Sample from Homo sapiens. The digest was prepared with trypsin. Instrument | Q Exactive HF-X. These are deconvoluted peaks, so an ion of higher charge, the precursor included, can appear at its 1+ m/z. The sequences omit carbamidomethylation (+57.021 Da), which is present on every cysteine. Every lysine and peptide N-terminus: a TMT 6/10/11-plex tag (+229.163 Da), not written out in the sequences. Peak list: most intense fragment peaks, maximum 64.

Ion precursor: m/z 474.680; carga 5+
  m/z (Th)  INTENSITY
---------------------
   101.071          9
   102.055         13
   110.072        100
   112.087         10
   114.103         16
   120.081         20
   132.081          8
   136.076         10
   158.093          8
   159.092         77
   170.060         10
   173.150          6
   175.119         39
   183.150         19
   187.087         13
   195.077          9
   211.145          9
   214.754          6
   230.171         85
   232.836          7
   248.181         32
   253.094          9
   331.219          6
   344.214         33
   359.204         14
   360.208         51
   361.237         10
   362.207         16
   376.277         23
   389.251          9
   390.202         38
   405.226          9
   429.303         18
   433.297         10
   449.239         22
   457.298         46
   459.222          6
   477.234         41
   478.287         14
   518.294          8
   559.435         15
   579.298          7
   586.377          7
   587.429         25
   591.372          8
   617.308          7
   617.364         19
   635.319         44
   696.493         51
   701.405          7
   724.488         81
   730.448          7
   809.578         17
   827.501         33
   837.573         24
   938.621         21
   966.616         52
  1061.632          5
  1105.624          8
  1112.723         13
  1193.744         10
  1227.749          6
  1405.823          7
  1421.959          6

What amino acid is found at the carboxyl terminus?
R, that is, arginine.

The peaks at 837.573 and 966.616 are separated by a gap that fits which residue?
The gap equals 129.043 and corresponds to glutamate (E), which has a residue mass of 129.043.

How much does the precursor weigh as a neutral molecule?
Computed: 2368.364 Da. Method: (m/z − 1.00728) × 5.

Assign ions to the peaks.
102.06 E immonium, 110.07 H immonium, 112.09 R-NH3 immonium, 158.09 y1-NH3, 175.12 y1, 230.17 whole tag, 389.25 y3, 518.29 y4, 559.44 a1, 587.43 b1, 617.36 y5, 696.49 a2, 724.49 b2, 730.45 y6, 809.58 a3, 827.50 y7, 837.57 b3, 938.62 a4, 966.62 b4, 1193.74 b6, 1405.82 b8

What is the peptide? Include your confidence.
KHLEINPDHPIVETLR (very strong)

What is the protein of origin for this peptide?
Heat shock protein HSP 90-beta (HSP90AB1, P08238), residues 624 to 639.

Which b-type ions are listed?
b1, b2, b3, b4, b6 and b8.